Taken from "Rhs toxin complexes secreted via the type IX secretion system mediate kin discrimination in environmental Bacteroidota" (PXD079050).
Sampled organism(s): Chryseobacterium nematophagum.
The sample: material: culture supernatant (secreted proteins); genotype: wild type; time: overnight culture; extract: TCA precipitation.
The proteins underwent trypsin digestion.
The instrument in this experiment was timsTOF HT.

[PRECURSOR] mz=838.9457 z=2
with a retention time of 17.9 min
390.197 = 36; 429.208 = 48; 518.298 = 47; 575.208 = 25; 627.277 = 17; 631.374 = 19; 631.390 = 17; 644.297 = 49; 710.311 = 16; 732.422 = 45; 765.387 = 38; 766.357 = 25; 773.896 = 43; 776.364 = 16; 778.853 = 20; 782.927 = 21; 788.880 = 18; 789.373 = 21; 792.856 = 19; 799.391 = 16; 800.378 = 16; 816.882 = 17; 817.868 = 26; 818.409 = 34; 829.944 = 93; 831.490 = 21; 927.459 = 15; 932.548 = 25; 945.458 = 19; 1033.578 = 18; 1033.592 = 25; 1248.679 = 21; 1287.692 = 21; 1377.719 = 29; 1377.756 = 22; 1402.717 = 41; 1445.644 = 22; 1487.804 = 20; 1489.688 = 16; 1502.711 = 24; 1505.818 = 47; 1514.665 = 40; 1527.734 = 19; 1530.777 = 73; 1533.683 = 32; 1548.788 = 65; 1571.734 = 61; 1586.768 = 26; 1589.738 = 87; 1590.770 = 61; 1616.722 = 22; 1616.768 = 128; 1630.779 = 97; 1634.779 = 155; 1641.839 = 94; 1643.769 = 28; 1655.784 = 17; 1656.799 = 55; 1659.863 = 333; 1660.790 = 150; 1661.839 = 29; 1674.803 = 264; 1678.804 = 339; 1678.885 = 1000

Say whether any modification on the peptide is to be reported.
No, there is none to report.

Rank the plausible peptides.
NGKENTTTVTLKDQK
Confidence: near certain, 99%

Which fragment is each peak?
y3 (390.197), b4 (429.208), y4 (518.298), b6-NH3 (627.277), y5 (631.374), b6 (644.297), y6 (732.422), prec-H2O^2+ (829.944), y7 (831.490), b9-H2O (927.459), y8 (932.548), b9 (945.458), y9 (1033.592), y11 (1248.679), b12 (1287.692), y12 (1377.719), b13 (1402.717), y13-H2O (1487.804), y13 (1505.818), b14 (1530.777)

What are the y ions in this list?
y3, y4, y5, y6, y7, y8, y9, y11, y12 and y13.

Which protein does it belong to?
PDZ domain-containing protein (D1631_01575, A0A3M7TCH8), residues 391 to 405 (not unique: other genes encoding it, 1).

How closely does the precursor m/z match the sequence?
The theoretical m/z is 838.9443, which gives an error of +1.7 ppm.

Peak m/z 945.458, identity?
m/z 945.458 is b9: the first 9 residues (NGKENTTTV), charge 1+.